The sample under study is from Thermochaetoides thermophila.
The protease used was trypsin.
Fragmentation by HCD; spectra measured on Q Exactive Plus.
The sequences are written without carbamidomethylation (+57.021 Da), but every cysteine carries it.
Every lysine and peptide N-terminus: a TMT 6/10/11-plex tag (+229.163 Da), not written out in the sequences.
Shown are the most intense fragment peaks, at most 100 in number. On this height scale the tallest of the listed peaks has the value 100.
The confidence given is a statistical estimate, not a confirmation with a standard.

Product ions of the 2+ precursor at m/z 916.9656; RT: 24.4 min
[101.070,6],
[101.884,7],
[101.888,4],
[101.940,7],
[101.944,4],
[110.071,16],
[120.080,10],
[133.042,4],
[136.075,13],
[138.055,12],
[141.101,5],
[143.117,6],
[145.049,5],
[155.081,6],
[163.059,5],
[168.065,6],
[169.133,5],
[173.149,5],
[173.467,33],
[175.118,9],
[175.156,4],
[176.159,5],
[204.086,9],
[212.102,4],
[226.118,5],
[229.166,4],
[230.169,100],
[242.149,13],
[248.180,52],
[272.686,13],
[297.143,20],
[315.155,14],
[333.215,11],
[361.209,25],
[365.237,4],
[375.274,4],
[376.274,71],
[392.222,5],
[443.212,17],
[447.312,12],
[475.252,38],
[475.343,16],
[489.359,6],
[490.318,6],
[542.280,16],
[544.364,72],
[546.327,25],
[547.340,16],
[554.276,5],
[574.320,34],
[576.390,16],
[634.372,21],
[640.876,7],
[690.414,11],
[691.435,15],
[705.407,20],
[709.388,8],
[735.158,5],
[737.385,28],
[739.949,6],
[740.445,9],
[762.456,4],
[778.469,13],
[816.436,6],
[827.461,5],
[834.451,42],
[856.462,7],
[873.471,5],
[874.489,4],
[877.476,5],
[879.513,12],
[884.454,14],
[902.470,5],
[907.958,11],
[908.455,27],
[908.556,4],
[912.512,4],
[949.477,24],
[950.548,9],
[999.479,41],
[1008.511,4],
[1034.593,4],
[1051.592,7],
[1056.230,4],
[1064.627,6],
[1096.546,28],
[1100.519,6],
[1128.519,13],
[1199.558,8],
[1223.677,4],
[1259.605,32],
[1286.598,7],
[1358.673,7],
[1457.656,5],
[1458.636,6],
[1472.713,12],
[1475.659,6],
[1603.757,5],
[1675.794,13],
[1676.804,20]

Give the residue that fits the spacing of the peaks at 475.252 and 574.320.
A gap of 99.068 fits valine (V), residue mass 99.068.

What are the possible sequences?
MNVYFN[+0.9840]EASGNK
Posterior probability: 99%

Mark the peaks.
120.08	Imm-F
136.08	Imm-Y
230.17	cleaved tag
333.22	a1
361.21	b1
376.27	y1
475.25	b2
490.32	y2
546.33	a3
547.34	y3
574.32	b3
634.37	y4
705.41	y5
709.39	a4
737.39	b4
816.44	y6-H2O
834.45	y6
856.46	a5
884.45	b5
907.96	prec-H2O²⁺
908.46	prec-NH3²⁺
949.48	y7
999.48	b6
1096.55	y8
1128.52	b7
1199.56	b8
1259.61	y9
1286.60	b9
1358.67	y10
1457.66	b11
1472.71	y11

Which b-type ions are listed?
b1, b2, b3, b4, b5, b6, b7, b8, b9 and b11.

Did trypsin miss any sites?
The peptide contains none.

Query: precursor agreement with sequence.
Computed m/z 916.9663, giving -0.8 ppm error.